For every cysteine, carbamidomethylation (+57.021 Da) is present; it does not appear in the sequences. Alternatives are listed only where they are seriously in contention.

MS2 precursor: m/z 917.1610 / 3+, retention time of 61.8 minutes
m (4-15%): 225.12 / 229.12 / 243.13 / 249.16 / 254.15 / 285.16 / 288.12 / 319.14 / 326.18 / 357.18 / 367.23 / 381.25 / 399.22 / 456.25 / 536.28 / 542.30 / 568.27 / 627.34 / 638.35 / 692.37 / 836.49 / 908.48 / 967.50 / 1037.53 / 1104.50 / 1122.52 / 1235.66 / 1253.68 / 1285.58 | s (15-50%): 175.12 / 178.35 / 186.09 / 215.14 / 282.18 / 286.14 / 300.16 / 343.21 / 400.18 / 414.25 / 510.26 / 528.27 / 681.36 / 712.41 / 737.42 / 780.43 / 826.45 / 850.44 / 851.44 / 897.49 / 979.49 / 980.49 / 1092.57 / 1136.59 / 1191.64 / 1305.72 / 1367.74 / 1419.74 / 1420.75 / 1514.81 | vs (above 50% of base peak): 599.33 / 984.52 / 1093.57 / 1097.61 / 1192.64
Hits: {"ANVDPALVQEVVFGNVLSANLGQAPAR": 0.99}
Modified residues: none | Intensity explained: 52% | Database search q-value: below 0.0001
Assignments: 175.12 -> y1 +R | 343.21 -> y3 +PA | 414.25 -> y4 +A | 542.30 -> y5 +Q | 599.33 -> y6 +G | 712.41 -> y7 +L | 826.45 -> y8 +N | 897.49 -> y9 +A | 984.52 -> y10 +S | 1097.61 -> y11 +L | 1367.74 -> y14 +GNV | 1514.81 -> y15 +F | 186.09 -> b2 +AN | 285.16 -> b3 +V | 400.18 -> b4 +D | 568.27 -> b6 +PA | 681.36 -> b7 +L | 780.43 -> b8 +V | 908.48 -> b9 +Q | 1037.53 -> b10 +E | 1136.59 -> b11 +V | 1235.66 -> b12 +V | 326.18 -> y3-NH3 | 967.50 -> y10-NH3 | 229.12 -> int. EV | 282.18 -> int. PAL | 319.14 -> int. FGN | 357.18 -> int. VQE | 381.25 -> int. PALV | 456.25 -> int. VQEV | 638.35 -> int. PALVQE
Probable co-eluting peptide: ELGIDIVIEGTGVFVDR/2 at m/z 916.49, with 243.13 -> b2 | 300.16 -> b3 | 528.27 -> b5 | 536.28 -> y4 | 692.37 -> y6 | 850.44 -> y8 | 979.49 -> y9 | 1092.57 -> y10 | 1191.64 -> y11 | 1419.74 -> y13

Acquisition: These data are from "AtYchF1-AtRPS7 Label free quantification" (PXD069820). Organism(s): Arabidopsis thaliana. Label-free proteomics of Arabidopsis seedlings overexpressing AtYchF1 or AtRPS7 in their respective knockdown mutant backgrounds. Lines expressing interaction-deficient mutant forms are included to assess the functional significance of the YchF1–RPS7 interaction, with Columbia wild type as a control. Sample details: material: whole seedlings; time: 11 days old. Protein cleavage by trypsin. Acquisition details: instrument Orbitrap Fusion Lumos, fragmentation HCD.